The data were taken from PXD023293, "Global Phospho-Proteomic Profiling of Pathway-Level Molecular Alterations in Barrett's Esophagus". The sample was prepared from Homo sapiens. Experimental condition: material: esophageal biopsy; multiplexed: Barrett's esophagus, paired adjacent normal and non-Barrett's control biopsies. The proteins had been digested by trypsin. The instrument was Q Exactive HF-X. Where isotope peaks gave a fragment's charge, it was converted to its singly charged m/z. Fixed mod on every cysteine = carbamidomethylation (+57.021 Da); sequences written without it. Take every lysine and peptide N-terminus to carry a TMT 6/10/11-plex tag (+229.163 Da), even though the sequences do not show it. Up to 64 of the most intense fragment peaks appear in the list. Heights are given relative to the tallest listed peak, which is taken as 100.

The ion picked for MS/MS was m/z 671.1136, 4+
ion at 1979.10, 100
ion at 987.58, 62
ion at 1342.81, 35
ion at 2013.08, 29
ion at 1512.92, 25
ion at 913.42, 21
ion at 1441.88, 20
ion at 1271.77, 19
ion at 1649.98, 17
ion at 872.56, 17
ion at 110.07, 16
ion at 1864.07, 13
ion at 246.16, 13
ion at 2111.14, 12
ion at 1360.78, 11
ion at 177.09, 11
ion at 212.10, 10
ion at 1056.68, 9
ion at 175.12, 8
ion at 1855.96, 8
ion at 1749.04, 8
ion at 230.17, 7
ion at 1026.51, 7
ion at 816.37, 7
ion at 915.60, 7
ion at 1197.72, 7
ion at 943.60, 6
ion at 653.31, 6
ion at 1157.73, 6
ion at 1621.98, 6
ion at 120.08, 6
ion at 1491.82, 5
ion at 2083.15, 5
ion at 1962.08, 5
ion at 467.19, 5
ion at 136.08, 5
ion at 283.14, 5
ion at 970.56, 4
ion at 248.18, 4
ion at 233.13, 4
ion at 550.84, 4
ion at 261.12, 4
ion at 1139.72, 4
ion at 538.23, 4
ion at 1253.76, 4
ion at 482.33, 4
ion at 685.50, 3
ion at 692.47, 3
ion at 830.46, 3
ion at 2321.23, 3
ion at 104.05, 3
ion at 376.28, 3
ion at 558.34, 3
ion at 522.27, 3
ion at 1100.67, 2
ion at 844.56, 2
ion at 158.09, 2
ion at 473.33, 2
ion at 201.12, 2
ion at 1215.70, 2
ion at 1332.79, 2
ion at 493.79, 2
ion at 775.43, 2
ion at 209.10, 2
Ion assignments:
1979.10 b15
1342.81 b9
1512.92 b11
1441.88 b10
1271.77 b8
1649.98 b12
872.56 b4
110.07 imm. H
1864.07 b14
177.09 y2
212.10 int(PN)
1056.68 b6
1749.04 b13
230.17 cleaved tag
915.60 a5
943.60 b5
1157.73 b7
1621.98 a12
1962.08 b15-NH3
467.19 int(HVDD)
283.14 int(PNA)
1139.72 b7-H2O
1253.76 b8-H2O
2321.23 b18
104.05 imm. M
844.56 a4
201.12 int(LS)
209.10 int(AH)
What it could be: {"KVADALTNAVAHVDDMPNALSA": "firm"}
Monoisotopic mass: 2680.4260 Da; Precursor mass error: -0.3 ppm; Intensity explained: 57%; Protein match: Hemoglobin subunit alpha (HBA1, P69905); Location: 62-83; Protein's organism: Homo sapiens; Observed mass: 2680.425 Da; Specificity: one end was not made by the enzyme